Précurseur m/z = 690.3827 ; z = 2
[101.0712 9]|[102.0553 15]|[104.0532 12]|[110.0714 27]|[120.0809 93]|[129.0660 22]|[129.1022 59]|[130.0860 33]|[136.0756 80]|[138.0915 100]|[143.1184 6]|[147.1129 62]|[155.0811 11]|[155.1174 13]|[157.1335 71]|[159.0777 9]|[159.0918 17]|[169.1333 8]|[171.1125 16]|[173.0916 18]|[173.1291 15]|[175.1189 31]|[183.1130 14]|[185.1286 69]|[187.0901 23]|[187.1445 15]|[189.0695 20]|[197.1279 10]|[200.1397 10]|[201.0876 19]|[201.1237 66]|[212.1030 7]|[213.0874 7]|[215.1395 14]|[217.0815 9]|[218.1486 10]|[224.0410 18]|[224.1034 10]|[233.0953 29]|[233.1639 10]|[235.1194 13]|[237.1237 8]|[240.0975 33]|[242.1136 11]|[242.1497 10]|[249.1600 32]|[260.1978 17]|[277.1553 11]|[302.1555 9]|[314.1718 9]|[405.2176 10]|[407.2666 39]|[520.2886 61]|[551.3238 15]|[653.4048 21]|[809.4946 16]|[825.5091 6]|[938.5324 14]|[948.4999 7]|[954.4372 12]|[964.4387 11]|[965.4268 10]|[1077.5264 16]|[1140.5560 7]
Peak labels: 101.0712: imm(Q); 102.0553: imm(E); 120.0809: imm(F); 129.1022: y1-H2O; 130.0860: y1-NH3; 147.1129: y1; 157.1335: a2; 185.1286: b2; 260.1978: y2; 314.1718: b3; 407.2666: y3; 653.4048: y5; 809.4946: y7; 938.5324: y8
Leading candidate: IAEQEGVFVFLK (confidence 0.99)
PTMs: none
Mass error: +0.9 ppm
Matched intensity: 36%
Protein match: Monothiol bacilliredoxin BrxC (brxC, P39914)
Taxon: Bacillus subtilis
Residues the ladder does not order: I1-A2, G6-V7, F8-V9

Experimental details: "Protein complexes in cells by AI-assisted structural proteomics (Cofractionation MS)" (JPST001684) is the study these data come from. The analysed material came from Bacillus subtilis subsp. subtilis str. 168. Proteolytic enzyme: trypsin. The peptides were measured on Q Exactive.